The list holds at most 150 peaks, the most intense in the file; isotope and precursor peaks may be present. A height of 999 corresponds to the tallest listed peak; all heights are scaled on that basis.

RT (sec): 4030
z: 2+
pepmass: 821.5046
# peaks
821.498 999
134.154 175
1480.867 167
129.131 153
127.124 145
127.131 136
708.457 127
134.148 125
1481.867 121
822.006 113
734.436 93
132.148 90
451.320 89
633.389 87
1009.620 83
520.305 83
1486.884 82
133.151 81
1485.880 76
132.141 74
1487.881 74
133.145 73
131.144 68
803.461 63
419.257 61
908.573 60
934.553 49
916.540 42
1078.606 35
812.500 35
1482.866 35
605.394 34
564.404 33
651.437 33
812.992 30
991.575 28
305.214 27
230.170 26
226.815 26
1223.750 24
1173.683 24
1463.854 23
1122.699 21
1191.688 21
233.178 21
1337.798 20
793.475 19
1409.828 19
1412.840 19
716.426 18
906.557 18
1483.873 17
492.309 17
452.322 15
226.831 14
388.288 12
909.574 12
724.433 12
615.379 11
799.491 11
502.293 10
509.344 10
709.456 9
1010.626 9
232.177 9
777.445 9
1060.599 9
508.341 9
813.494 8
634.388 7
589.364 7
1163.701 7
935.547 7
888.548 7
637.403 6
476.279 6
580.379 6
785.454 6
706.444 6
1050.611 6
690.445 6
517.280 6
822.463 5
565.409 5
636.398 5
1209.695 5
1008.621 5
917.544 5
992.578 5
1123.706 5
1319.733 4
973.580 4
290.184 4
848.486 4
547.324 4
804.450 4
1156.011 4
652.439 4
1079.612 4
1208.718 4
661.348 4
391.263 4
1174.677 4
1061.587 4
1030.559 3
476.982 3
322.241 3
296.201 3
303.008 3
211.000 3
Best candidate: [TMTpro]-NTITSIGSLK[TMTpro], 0.99
Formula: C60[13C]14H130N14[15N]4O22; Calculated monoisotopic mass: 1640.9958 Da; Mass error: -0.7 ppm; Cleavages seen: 8 of 9; Taxon: Bdellovibrio bacteriovorus; Precursor neutral mass: 1640.995 Da
Ion assignments: y1 (451.320), y2 (564.404), y3 (651.437), y4 (708.457), y6 (908.573), y7 (1009.620), y8 (1122.699), y9 (1223.750), b1 (419.257), b2 (520.305), b3 (633.389), b4 (734.436), b6 (934.553), b7 (991.575), b8 (1078.606), b9 (1191.688), y4-18 (690.445), b2-18 (502.293), b3-18 (615.379), b4-18 (716.426), b5-18 (803.461), b5-17 (804.450), b6-18 (916.540), b8-18 (1060.599), b8-17 (1061.587), b9-18 (1173.683), a1 (391.263), a2 (492.309), a3 (605.394), a4 (706.444), a6 (906.557), a8 (1050.611), a9 (1163.701), precursor-18^2 (812.500), cleaved tag (305.214), reporter (127.124), reporter (127.131), reporter (129.131), reporter (131.144), reporter (132.141), reporter (132.148), reporter (133.145), reporter (133.151), reporter (134.148), reporter (134.154), y1+i (452.322), y2+i (565.409), b3+i (634.388), y3+i (652.439), y4+i (709.456), y6+i (909.574), b6-18+i (917.544), b7+i (992.578), y7+i (1010.626), b8+i (1079.612), y8+i (1123.706), b9-18+i (1174.677)

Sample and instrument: Source species: Bdellovibrio bacteriovorus HD100. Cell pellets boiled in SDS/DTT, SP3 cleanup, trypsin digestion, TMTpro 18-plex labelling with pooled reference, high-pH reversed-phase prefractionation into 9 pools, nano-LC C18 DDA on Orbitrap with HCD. The sample: strain: HD100 and K-12 MG1655; material: cell pellet; genotype: wild type; medium: Ca/HEPES buffer. Proteolytic enzyme: trypsin. Data acquired on Orbitrap Fusion Lumos.